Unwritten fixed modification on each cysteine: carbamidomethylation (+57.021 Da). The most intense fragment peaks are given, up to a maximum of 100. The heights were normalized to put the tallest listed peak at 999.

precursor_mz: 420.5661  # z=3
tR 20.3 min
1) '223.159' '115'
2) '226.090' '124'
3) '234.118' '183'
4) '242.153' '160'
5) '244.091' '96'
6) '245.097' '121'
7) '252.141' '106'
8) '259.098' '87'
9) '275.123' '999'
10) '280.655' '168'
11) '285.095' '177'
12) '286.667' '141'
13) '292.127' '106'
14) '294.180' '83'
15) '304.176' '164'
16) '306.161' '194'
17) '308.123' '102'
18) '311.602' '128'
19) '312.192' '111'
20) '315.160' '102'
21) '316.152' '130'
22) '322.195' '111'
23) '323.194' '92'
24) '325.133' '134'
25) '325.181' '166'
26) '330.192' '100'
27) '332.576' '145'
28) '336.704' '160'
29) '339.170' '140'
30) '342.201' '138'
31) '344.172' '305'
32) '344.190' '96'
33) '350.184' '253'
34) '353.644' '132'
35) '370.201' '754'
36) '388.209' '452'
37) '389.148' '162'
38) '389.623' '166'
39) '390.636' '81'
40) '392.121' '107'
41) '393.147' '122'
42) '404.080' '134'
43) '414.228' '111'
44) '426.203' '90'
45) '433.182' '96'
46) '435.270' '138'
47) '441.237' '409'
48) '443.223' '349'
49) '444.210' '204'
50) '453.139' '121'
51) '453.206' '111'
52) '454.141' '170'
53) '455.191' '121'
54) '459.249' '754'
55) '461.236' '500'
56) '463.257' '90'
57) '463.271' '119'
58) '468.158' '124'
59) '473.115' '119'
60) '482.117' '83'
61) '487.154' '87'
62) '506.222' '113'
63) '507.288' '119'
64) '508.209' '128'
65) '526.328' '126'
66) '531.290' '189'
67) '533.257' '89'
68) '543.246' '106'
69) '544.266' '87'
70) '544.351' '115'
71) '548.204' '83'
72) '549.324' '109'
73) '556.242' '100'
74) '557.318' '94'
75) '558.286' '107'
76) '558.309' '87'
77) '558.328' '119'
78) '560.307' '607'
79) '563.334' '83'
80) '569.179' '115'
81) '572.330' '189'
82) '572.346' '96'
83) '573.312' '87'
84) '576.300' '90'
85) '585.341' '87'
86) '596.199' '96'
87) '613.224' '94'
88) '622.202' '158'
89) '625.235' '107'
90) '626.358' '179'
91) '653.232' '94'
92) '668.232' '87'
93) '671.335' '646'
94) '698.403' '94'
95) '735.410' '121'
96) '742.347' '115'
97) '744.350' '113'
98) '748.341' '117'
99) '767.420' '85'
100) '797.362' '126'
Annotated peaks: {"461.236": "y4", "560.307": "y5", "280.655": "y5++", "275.123": "b2", "388.209": "b3", "459.249": "b4", "572.330": "b5", "286.667": "b5++", "316.152": "y3-NH3", "443.223": "y4-H2O", "444.210": "y4-NH3", "671.335": "y6-NH3", "370.201": "b3-H2O", "441.237": "b4-H2O", "435.270": "internal-HLAL"}
Ranking:
  HHLALQVQDAK | 99%
Precursor mass error: -1.4 ppm
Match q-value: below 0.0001
Species: Caulobacter vibrioides
Observed mass: 1258.676 Da
Residues the ladder does not order: Q8-K11

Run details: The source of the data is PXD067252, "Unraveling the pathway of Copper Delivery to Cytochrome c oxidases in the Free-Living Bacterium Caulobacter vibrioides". Derived from Caulobacter vibrioides NA1000. Conditions of this sample: strain: NA1000; material: whole cells. Digest: trypsin. The mass spectrometer used for acquisition was timsTOF Pro.